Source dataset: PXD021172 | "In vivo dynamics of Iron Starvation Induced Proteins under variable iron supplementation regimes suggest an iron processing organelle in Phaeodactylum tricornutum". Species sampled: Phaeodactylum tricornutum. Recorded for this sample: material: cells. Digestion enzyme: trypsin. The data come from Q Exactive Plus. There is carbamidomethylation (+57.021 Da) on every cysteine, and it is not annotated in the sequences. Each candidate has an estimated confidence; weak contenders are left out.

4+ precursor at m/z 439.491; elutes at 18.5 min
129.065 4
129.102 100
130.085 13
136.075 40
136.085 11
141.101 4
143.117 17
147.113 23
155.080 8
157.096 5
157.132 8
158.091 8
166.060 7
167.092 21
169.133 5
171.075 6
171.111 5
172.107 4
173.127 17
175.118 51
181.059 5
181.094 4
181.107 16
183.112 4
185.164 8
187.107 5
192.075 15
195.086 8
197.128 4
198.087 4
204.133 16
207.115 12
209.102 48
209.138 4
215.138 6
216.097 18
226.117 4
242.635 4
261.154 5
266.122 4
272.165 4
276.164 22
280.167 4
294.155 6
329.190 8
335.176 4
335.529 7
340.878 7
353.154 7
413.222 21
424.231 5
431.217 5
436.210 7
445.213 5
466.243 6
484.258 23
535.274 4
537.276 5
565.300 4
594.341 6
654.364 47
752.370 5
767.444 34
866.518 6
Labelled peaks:
m/z 175.118: y1
m/z 209.102: b2
m/z 654.364: y6
m/z 767.444: y7
m/z 484.258: y4
m/z 276.164: y2
m/z 413.222: y3
m/z 216.097: int(SAG)
m/z 181.107: a2
m/z 207.115: y3++
m/z 158.091: y1-NH3
m/z 353.154: int(HSQ)
m/z 436.210: b9-H2O++
m/z 294.155: int(GHV)
m/z 866.518: y8
m/z 466.243: y4-H2O
m/z 445.213: b9++
m/z 537.276: b5
m/z 752.370: b8
m/z 242.635: y4++
m/z 266.122: int(AGH)
m/z 198.087: int(SAG-H2O)
What it could be: {"AHSQLSAGHVIGIAHTR": "99%"}
Modifications: none; Elemental formula: C75H123N27O22; Explained intensity: 45%; Bonds covered: 10 of 16; Protein: Glutamine--fructose-6-phosphate aminotransferase [isomerizing] (GFA1, B7G6T5); Position in protein: 46-62; Precursor neutral mass: 1753.935 Da; Stretches of unproven order: A1-H2, S3-L5, S6-G8, G12-I13